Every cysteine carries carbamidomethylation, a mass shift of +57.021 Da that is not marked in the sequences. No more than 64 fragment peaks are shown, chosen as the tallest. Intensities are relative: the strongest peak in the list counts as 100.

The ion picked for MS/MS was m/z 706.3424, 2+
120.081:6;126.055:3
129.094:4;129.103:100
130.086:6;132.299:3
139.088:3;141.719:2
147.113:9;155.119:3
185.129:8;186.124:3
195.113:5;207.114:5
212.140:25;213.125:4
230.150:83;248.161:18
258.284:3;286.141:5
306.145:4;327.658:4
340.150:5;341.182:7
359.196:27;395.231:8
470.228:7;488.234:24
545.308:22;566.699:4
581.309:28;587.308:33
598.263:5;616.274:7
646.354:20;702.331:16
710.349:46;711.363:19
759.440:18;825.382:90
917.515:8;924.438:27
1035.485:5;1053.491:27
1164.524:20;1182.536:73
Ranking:
* TKEEVN[Deamidated]EWFTK (confident, 99%)
Modifications: deamidation on N6 | Elemental formula: C64H94N14O22 | Monoisotopic mass: 1410.6667 Da | Error: +2.5 ppm | Matched intensity: 78% | Source protein: mRNA turnover protein 4 homolog (MRTO4, Q9UKD2) | Observed mass: 1410.670 Da | Residues the ladder does not order: T1-K2
Ion assignments:
120.08  immonium F
129.10  y1-H2O
130.09  y1-NH3
147.11  y1
212.14  b2-H2O
213.13  b2-NH3
230.15  b2
248.16  y2
341.18  b3-H2O
359.20  b3
395.23  y3
470.23  b4-H2O
488.23  b4
581.31  y4
587.31  b5
702.33  b6
710.35  y5
825.38  y6
1035.49  y8-H2O
1053.49  y8
1164.52  b9
1182.54  y9

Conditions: Sample organism: Homo sapiens. The protein sample was treated with trypsin for digestion. Fragmented by HCD.